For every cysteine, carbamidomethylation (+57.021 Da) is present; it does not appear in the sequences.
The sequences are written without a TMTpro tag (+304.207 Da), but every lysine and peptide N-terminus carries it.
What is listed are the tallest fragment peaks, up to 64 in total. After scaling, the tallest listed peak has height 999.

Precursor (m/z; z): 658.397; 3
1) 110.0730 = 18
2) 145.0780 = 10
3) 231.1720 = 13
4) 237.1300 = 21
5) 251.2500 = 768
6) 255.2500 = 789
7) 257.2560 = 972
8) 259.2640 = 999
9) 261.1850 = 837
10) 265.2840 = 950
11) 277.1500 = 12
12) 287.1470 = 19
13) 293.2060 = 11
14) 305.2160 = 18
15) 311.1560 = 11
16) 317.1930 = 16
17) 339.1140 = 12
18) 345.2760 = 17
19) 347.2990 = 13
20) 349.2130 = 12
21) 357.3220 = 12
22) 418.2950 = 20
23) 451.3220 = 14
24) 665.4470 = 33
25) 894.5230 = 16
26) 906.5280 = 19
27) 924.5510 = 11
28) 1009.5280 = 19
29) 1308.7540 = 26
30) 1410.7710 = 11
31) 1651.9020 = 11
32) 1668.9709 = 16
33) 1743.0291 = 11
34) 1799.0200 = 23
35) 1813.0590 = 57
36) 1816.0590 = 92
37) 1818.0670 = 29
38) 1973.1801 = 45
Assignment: LNKDNDTLK
Assignment confidence: good, 90%
Molecular formula: C68[13C]21H152N16[15N]6O26
Monoisotopic mass: 1972.1775 Da
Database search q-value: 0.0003
Protein's organism: Cricetulus griseus
Matched peaks:
1) 110.0730 = 18 [?]
2) 145.0780 = 10 [?]
3) 231.1720 = 13 [?]
4) 237.1300 = 21 [?]
5) 251.2500 = 768 [?]
6) 255.2500 = 789 [?]
7) 257.2560 = 972 [?]
8) 259.2640 = 999 [?]
9) 261.1850 = 837 [?]
10) 265.2840 = 950 [?]
11) 277.1500 = 12 [?]
12) 287.1470 = 19 [?]
13) 293.2060 = 11 [?]
14) 305.2160 = 18 [tag ion]
15) 311.1560 = 11 [?]
16) 317.1930 = 16 [?]
17) 339.1140 = 12 [?]
18) 345.2760 = 17 [?]
19) 347.2990 = 13 [?]
20) 349.2130 = 12 [?]
21) 357.3220 = 12 [?]
22) 418.2950 = 20 [b1+]
23) 451.3220 = 14 [y1+]
24) 665.4470 = 33 [y3+]
25) 894.5230 = 16 [y5+]
26) 906.5280 = 19 [?]
27) 924.5510 = 11 [?]
28) 1009.5280 = 19 [?]
29) 1308.7540 = 26 [b6+]
30) 1410.7710 = 11 [?]
31) 1651.9020 = 11 [?]
32) 1668.9709 = 16 [?]
33) 1743.0291 = 11 [?]
34) 1799.0200 = 23 [?]
35) 1813.0590 = 57 [?]
36) 1816.0590 = 92 [?]
37) 1818.0670 = 29 [?]
38) 1973.1801 = 45 [parent+]

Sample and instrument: organism=Cricetulus griseus. Experimental condition: run type: fraction series; strain: CHO-K1 GS; material: cells; extract: tryptic peptides, high pH reversed-phase fraction; fraction: fraction 3. Proteins were digested with trypsin. Measured on timsTOF Pro.